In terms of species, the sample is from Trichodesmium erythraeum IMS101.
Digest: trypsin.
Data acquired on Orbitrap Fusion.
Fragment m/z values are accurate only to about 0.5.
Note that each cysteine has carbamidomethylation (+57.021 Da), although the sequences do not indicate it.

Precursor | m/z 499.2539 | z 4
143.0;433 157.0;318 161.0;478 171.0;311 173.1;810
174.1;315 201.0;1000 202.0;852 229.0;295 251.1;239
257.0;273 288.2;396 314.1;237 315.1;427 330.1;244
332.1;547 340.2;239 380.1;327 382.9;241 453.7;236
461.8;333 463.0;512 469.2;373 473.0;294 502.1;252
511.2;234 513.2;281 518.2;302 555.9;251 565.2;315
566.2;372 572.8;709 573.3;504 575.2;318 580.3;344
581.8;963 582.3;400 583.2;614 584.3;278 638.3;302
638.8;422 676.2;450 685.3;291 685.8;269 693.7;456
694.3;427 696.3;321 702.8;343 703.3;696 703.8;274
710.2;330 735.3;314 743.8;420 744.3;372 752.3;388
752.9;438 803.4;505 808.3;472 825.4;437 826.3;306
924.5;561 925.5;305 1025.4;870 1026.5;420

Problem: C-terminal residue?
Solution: It is lysine (K).

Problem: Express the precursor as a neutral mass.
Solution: Applying (m/z − 1.00728) × 4 yields 1992.986 Da.

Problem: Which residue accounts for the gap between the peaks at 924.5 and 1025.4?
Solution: Spacing 100.9 -> threonine (T), residue mass 101.0.

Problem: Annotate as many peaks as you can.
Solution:
y_3 332.1
y_4 469.2
y_5 583.2
y_6 696.3
y_7 825.4
y_8 924.5
y_9 1025.4
y_9^2 513.2
y_10^2 581.8
y_11^2 638.8
y_12^2 703.3
y_13^2 752.9
y_13^3 502.1
y_14^2 803.4
y_3-18 314.1
y_5-18 565.2
y_5 isotope 584.3
y_8 isotope 925.5
y_9 isotope 1026.5

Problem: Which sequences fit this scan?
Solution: SNTSTVEIHTVEINHQGK (prob. 0.99)

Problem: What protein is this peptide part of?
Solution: Ferredoxin (2Fe-2S) (Tery_4539, Q10W55), residues 2 to 19.

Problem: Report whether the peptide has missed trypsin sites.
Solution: Count: 0.

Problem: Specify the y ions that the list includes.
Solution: y3, y4, y5, y6, y7, y8, y9, y10, y11, y12, y13 and y14.